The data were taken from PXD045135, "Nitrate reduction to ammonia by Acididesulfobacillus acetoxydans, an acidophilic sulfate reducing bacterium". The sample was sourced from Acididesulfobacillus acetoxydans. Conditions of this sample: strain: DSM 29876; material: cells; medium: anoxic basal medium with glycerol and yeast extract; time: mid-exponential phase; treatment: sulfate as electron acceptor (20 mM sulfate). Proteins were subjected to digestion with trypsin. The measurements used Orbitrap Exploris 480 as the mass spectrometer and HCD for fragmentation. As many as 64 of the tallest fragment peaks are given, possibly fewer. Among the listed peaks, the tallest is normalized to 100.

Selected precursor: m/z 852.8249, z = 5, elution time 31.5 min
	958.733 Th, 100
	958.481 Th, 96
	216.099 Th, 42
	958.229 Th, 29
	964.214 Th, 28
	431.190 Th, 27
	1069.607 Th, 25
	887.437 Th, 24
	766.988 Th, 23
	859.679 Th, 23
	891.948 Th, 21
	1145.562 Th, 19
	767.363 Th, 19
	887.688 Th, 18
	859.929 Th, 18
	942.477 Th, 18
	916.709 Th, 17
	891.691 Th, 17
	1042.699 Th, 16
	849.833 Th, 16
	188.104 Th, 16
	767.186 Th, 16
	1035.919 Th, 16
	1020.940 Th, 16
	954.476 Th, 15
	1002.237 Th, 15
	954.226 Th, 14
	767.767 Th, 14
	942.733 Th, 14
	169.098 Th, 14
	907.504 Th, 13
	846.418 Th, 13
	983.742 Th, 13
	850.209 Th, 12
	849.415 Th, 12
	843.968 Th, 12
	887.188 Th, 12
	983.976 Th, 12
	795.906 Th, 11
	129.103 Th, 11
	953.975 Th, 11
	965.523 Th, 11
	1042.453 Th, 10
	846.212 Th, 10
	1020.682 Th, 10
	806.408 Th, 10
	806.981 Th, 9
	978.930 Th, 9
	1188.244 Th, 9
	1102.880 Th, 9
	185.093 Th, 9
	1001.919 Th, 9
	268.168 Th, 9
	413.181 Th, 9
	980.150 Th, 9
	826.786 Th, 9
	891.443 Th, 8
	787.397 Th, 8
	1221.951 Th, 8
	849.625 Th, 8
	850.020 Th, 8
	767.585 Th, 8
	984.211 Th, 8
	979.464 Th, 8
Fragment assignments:
y30³⁺ 1102.880
y32³⁺ 1145.562
y33³⁺ 1188.244
b2 216.099
b4 431.190
b10 954.476
y8-NH3 958.481
b4-H2O 413.181
a2 188.104
p-NH3⁵⁺ 849.415
internal PAV 268.168
Rank 1: NTNTPAVQGAGQALDQFKWEIANGM[Oxidation]GVQLGGDRTSRENGR (prob. 0.60)
Observed mass: 4259.088 Da